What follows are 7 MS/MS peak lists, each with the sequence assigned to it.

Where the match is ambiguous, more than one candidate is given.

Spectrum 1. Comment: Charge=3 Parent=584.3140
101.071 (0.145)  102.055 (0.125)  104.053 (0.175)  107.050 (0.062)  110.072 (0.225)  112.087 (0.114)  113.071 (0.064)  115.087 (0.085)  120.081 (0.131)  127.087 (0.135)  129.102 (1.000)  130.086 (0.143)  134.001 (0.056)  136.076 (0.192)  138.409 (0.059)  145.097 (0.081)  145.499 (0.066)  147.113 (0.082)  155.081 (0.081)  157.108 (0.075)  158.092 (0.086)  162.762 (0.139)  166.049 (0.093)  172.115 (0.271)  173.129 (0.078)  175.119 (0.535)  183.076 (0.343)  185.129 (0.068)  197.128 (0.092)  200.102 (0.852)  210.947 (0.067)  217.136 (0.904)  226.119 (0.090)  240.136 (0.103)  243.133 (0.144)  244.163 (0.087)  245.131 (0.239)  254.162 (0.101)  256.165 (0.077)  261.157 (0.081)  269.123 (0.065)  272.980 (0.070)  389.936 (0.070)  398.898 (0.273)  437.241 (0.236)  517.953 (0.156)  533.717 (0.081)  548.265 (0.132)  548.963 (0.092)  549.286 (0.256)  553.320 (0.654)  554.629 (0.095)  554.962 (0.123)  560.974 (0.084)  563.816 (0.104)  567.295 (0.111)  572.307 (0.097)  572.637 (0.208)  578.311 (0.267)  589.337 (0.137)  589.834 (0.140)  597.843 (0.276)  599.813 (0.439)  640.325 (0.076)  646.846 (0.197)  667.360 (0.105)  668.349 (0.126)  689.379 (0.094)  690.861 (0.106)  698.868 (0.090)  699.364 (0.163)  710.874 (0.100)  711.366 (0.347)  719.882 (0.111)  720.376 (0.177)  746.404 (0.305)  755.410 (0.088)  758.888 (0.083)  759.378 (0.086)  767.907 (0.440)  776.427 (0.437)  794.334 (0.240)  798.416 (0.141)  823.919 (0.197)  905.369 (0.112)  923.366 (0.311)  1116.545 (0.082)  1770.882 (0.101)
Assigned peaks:
| m/z | ion |
|---|---|
| 101.071 | immonium Q |
| 102.055 | immonium E |
| 110.072 | immonium H |
| 112.087 | immonium R-17 |
| 157.108 | y1-18 |
| 158.092 | y1-17 |
| 175.119 | y1 |
| 183.076 | b2-17 |
| 200.102 | b2 |
| 517.953 | y12^3+ |
| 553.320 | y4 |
| 578.311 | parent-18^3+ |
| 589.337 | y9-17^2+ |
| 589.834 | y9-17^2+ 13C |
| 597.843 | y9^2+ |
| 599.813 | b10^2+ |
| 646.846 | y10-17^2+ |
| 668.349 | y5 |
| 710.874 | y11-18^2+ |
| 711.366 | y11-17^2+ |
| 719.882 | y11^2+ |
| 767.907 | y12-17^2+ |
| 776.427 | y12^2+ |
Best match: AQIEDTLRRDHQLR [high]
Modified residues: none
Error: -1.9 ppm

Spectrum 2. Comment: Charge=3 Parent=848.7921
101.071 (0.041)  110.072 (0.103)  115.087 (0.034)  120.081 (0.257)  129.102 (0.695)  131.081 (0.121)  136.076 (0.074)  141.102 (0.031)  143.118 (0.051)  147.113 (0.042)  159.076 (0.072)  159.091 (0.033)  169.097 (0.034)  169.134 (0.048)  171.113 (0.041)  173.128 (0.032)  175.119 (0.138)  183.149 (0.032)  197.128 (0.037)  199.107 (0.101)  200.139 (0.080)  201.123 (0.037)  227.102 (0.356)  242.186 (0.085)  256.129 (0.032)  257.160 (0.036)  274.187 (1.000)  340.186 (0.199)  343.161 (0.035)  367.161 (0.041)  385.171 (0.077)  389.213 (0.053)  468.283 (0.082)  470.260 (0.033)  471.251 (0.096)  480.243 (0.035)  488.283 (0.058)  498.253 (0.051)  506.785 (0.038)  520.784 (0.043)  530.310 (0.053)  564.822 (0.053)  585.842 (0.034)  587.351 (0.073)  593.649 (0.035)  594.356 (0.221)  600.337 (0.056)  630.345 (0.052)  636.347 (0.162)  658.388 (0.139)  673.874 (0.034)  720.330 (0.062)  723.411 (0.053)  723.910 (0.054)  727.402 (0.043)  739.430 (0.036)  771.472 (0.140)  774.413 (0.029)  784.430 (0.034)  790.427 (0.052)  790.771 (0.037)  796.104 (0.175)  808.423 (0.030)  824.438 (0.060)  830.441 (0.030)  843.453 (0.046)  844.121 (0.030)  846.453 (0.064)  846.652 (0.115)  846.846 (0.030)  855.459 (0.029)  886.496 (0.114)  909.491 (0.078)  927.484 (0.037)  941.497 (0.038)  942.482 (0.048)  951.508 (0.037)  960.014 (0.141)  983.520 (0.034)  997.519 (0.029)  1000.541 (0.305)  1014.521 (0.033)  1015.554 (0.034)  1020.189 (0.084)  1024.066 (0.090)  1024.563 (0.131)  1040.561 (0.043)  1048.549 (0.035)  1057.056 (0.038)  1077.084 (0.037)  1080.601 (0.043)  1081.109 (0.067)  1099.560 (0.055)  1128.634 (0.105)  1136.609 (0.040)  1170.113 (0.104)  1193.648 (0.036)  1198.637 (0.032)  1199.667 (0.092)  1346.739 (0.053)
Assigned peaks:
| m/z | ion |
|---|---|
| 120.081 | immonium F |
| 131.081 | a2 |
| 141.102 | int. AP-28 |
| 143.118 | int. GI-28 |
| 159.076 | b2 |
| 169.097 | int. AP |
| 171.113 | int. GI |
| 173.128 | int. IS-28 |
| 175.119 | y1 |
| 199.107 | int. PE-28 |
| 200.139 | int. AK |
| 201.123 | int. IS |
| 227.102 | int. PE |
| 242.186 | int. LK |
| 256.129 | b3 |
| 257.160 | y2-17 |
| 274.187 | y2 |
| 340.186 | int. PEL |
| 343.161 | int. NDL |
| 367.161 | b4-18 |
| 385.171 | b4 |
| 389.213 | y3 |
| 468.283 | int. PELK |
| 470.260 | a5 |
| 471.251 | y4-17 |
| 480.243 | b5-18 |
| 488.283 | y4 |
| 498.253 | b5 |
| 564.822 | y10^2+ |
| 587.351 | y5 |
| 600.337 | y11^2+ |
| 658.388 | y6 |
| 673.874 | y12^2+ |
| 723.411 | y13^2+ |
| 723.910 | y13^2+ 13C |
| 727.402 | b7 |
| 771.472 | y7 |
| 796.104 | y22^3+ |
| 824.438 | y15^2+ |
| 886.496 | y8 |
| 909.491 | y17^2+ |
| 951.508 | y18-17^2+ |
| 960.014 | y18^2+ |
| 983.520 | y9-17 |
| 1000.541 | y9 |
| 1015.554 | y19-17^2+ |
| 1024.066 | y19^2+ |
| 1024.563 | y19^2+ 13C |
| 1080.601 | y20^2+ |
| 1081.109 | y20^2+ 13C |
| 1099.560 | b11 |
| 1128.634 | y10 |
| 1136.609 | y21-17^2+ |
| 1193.648 | y22^2+ |
| 1198.637 | b12 |
| 1199.667 | y11 |
| 1346.739 | y12 |
Best match: SAPELKTGISDVFAKNDLAVVDVR [very high]
Modified residues: none
Error: -2.0 ppm

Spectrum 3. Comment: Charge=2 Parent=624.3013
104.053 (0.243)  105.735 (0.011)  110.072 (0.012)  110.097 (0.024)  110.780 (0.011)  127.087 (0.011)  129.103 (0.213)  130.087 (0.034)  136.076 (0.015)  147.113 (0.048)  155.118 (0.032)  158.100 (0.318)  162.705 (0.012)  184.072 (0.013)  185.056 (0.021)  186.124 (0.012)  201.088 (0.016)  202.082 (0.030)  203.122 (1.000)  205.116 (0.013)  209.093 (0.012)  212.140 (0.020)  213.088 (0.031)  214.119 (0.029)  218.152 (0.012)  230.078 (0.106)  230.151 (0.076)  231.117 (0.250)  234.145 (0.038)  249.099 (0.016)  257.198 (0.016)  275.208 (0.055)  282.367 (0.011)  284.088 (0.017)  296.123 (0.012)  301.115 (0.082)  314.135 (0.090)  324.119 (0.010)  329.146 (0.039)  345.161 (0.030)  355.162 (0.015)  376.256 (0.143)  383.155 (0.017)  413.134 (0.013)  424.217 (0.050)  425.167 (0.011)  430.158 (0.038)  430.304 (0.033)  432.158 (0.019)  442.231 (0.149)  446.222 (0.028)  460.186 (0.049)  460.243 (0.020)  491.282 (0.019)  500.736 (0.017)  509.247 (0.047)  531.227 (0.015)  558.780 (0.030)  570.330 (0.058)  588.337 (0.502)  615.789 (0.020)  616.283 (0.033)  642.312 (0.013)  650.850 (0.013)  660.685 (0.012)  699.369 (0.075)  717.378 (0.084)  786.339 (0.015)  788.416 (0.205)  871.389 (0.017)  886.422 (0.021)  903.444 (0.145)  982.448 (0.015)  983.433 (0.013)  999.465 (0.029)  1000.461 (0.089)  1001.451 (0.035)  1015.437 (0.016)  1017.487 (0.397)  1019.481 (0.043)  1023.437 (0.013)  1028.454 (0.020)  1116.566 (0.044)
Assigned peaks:
| m/z | ion |
|---|---|
| 104.053 | immonium M |
| 129.103 | y1-18 |
| 130.087 | y1-17 |
| 147.113 | y1 |
| 186.124 | int. VN-28 |
| 201.088 | int. AE |
| 202.082 | int. ND-28 |
| 203.122 | a2 |
| 212.140 | int. TK-18 |
| 213.088 | int. PD |
| 214.119 | int. VN |
| 230.078 | int. ND |
| 230.151 | int. TK |
| 231.117 | b2 |
| 257.198 | y2-18 |
| 275.208 | y2 |
| 296.123 | int. PDT-18 |
| 301.115 | int. NDA |
| 314.135 | int. PDT |
| 329.146 | int. VND |
| 345.161 | b3 |
| 376.256 | y3 |
| 430.158 | int. NDAE |
| 442.231 | int. PDTK |
| 460.186 | b4 |
| 491.282 | y4 |
| 500.736 | y9-17^2+ |
| 509.247 | y9^2+ |
| 531.227 | b5 |
| 558.780 | y10^2+ |
| 570.330 | y5-18 |
| 588.337 | y5 |
| 615.789 | parent-17^2+ |
| 699.369 | y6-18 |
| 717.378 | y6 |
| 788.416 | y7 |
| 886.422 | y8-17 |
| 903.444 | y8 |
| 1000.461 | y9-17 |
| 1017.487 | y9 |
Best match: MVNDAEPDTKK [very high]
Modified residues: none
Error: +1.4 ppm

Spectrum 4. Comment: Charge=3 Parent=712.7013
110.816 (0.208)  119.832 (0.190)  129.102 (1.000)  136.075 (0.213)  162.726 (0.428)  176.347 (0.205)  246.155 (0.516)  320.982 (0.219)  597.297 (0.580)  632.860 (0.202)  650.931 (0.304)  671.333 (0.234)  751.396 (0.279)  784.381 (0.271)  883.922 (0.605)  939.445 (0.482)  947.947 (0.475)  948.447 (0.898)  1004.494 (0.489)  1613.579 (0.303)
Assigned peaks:
| m/z | ion |
|---|---|
| 136.075 | immonium Y |
| 246.155 | y2 |
| 597.297 | y9^2+ |
| 784.381 | y12^2+ |
| 883.922 | y14^2+ |
| 939.445 | y15-17^2+ |
| 947.947 | y15^2+ |
| 948.447 | y15^2+ 13C |
| 1004.494 | y16^2+ |
Best match: KLQAQMKDYQRELEEAR [high]
Modified residues: none
Error: +1.3 ppm

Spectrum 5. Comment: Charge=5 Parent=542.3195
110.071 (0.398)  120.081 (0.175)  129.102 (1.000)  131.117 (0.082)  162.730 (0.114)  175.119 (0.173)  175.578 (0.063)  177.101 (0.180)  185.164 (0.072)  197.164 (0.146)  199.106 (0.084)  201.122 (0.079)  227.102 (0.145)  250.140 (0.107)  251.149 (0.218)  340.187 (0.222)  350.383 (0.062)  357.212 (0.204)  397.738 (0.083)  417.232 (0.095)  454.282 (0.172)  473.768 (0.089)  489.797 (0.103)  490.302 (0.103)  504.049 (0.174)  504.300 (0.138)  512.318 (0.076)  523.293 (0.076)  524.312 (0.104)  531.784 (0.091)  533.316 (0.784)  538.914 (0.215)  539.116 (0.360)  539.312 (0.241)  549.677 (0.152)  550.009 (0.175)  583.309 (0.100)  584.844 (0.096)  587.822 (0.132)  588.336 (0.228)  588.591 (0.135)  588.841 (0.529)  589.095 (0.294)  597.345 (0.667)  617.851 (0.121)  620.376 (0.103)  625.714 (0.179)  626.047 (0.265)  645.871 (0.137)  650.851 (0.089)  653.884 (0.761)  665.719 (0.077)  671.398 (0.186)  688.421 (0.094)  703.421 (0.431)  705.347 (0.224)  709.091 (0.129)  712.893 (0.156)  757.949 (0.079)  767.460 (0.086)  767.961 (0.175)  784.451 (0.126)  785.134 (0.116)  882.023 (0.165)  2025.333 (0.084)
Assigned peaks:
| m/z | ion |
|---|---|
| 110.071 | immonium H |
| 175.119 | y1 |
| 199.106 | int. PE-28 |
| 227.102 | int. PE |
| 251.149 | int. LH |
| 340.187 | b3-17 |
| 357.212 | b3 |
| 397.738 | y7^2+ |
| 417.232 | b7^2+ |
| 454.282 | y8^2+ |
| 473.768 | b8^2+ |
| 489.797 | y9^2+ |
| 490.302 | y9^2+ 13C |
| 524.312 | y10-18^2+ |
| 533.316 | y10^2+ |
| 538.914 | parent-17^5+ |
| 539.116 | parent-17^5+ 13C |
| 539.312 | y4 |
| 549.677 | y15^3+ |
| 550.009 | y15^3+ 13C |
| 583.309 | b5 |
| 587.822 | b10^2+ |
| 588.336 | y11-18^2+ |
| 588.841 | y11-17^2+ |
| 597.345 | y11^2+ |
| 625.714 | y17^3+ |
| 626.047 | y17^3+ 13C |
| 653.884 | y12^2+ |
| 671.398 | y18^3+ |
| 703.421 | y13^2+ |
| 709.091 | y19^3+ |
| 757.949 | b13^2+ |
| 767.460 | y14^2+ |
| 784.451 | y21^3+ |
Best match: KLDPELHLDIKVLQSALAAIRHAR [very high]
Modified residues: none
Error: -1.7 ppm

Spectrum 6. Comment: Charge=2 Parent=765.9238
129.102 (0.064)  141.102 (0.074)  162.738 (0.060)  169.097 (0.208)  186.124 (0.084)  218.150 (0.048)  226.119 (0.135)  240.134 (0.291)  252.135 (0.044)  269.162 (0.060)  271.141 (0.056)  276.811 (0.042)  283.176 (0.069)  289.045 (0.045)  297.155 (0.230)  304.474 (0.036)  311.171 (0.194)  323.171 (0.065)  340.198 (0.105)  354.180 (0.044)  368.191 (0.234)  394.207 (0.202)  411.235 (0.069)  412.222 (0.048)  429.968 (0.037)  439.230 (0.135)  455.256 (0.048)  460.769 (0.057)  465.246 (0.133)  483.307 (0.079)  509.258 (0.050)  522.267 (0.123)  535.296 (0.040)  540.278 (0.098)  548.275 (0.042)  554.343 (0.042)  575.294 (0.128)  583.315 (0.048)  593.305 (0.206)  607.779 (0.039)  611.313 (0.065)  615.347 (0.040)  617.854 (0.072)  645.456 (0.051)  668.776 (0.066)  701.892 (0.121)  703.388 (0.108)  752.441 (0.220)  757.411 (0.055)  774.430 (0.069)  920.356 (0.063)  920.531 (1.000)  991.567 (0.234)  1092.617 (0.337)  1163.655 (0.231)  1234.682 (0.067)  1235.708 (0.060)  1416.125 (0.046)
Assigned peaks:
| m/z | ion |
|---|---|
| 129.102 | y1-18 |
| 141.102 | int. AP-28 |
| 169.097 | int. AP |
| 218.150 | y2 |
| 226.119 | b3 |
| 240.134 | int. APA |
| 269.162 | a4 |
| 297.155 | b4 |
| 311.171 | int. APAA |
| 340.198 | a5 |
| 368.191 | b5 |
| 411.235 | a6 |
| 412.222 | int. PAAAT |
| 439.230 | b6 |
| 460.769 | y9^2+ |
| 483.307 | y4 |
| 522.267 | b7-18 |
| 535.296 | int. PTAHK |
| 540.278 | b7 |
| 554.343 | y5 |
| 575.294 | int. PAPTAH |
| 593.305 | b14^2+ |
| 611.313 | b8 |
| 617.854 | y13^2+ |
| 701.892 | y15^2+ |
| 752.441 | y7 |
| 757.411 | parent-17^2+ |
| 920.531 | y9 |
| 991.567 | y10 |
| 1092.617 | y11 |
| 1163.655 | y12 |
| 1234.682 | y13 |
Best match: GAPAAATAPAPTAHKAK [very high]
Modified residues: none
Error: +1.1 ppm

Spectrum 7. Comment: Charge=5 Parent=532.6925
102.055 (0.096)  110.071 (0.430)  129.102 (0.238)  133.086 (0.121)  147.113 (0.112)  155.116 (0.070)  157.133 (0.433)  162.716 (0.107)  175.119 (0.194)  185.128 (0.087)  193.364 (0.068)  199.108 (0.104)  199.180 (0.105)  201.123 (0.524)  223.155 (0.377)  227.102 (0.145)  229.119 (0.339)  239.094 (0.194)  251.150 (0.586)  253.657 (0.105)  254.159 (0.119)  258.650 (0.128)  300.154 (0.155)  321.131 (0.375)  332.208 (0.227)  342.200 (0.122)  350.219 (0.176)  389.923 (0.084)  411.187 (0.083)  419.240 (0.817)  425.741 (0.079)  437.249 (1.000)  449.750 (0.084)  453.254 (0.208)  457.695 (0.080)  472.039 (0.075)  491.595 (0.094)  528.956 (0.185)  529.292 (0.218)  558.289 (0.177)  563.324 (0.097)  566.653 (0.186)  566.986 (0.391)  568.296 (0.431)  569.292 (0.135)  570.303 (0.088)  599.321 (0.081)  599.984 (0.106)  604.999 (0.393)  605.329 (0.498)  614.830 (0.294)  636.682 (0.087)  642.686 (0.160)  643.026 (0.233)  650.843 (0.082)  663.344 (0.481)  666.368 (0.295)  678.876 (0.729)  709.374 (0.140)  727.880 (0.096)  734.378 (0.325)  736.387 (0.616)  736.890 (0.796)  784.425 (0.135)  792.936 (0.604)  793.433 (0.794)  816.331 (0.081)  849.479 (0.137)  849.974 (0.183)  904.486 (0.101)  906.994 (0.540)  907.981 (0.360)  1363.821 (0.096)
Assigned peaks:
| m/z | ion |
|---|---|
| 102.055 | immonium E |
| 110.071 | immonium H |
| 157.133 | int. AL-28 |
| 175.119 | y1 |
| 185.128 | int. AL |
| 199.108 | int. PE-28 |
| 201.123 | int. LD-28 |
| 223.155 | a2 |
| 227.102 | int. PE |
| 229.119 | int. LD |
| 251.150 | b2 |
| 258.650 | b5-18^2+ |
| 300.154 | int. ALD |
| 332.208 | b3-18 |
| 342.200 | int. LDL |
| 350.219 | b3 |
| 419.240 | b4-18 |
| 437.249 | b4 |
| 528.956 | y12^3+ |
| 529.292 | parent-17^5+ |
| 558.289 | y8^2+ |
| 566.653 | y13^3+ |
| 568.296 | y4 |
| 604.999 | y14^3+ |
| 605.329 | y14^3+ 13C |
| 614.830 | y9^2+ |
| 642.686 | y15^3+ |
| 643.026 | y15^3+ 13C |
| 663.344 | b6 |
| 666.368 | y16^3+ |
| 678.876 | y10^2+ |
| 709.374 | y17^3+ |
| 727.880 | y11-17^2+ |
| 734.378 | b7 |
| 736.387 | y11^2+ |
| 736.890 | y11^2+ 13C |
| 784.425 | y12-17^2+ |
| 792.936 | y12^2+ |
| 793.433 | y12^2+ 13C |
| 849.479 | y13^2+ |
| 849.974 | y13^2+ 13C |
| 906.994 | y14^2+ |
Best match: HLVSPEALDLLDKLLRYDHQQR [very high]
Modified residues: none
Error: +0.7 ppm

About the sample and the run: The analysed material came from Homo sapiens. The study examines PRMT5, a symmetric arginine dimethyltransferase, and its interacting nuclear and mitochondrial proteins in human cells, and evaluates arginine methylation of these partners. Protease: trypsin. These are HCD spectra acquired on Orbitrap Exploris 240.